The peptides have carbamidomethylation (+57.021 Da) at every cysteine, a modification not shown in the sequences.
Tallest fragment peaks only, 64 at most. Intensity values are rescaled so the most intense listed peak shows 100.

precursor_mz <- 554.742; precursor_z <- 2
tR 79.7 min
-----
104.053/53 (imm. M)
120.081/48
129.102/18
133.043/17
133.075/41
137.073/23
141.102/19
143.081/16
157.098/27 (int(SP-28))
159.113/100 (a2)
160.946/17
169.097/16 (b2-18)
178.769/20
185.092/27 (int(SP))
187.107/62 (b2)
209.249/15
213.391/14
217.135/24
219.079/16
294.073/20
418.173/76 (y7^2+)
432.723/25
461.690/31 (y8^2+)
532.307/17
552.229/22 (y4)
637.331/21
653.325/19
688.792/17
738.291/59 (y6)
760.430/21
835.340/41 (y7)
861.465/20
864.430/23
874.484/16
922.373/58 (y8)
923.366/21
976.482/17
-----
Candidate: SVSPADDMMR
Probability: 90%
Calculated mass: 1107.4689 Da
Bonds covered: 4 of 9
Measured neutral mass: 1107.469 Da

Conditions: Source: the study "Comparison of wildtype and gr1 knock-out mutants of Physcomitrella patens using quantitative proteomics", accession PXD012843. Source species: Physcomitrium patens. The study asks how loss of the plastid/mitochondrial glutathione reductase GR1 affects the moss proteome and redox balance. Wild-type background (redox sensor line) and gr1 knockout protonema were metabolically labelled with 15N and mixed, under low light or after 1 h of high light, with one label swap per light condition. Proteins were digested with trypsin. Note that the data were acquired on Q Exactive with HCD fragmentation.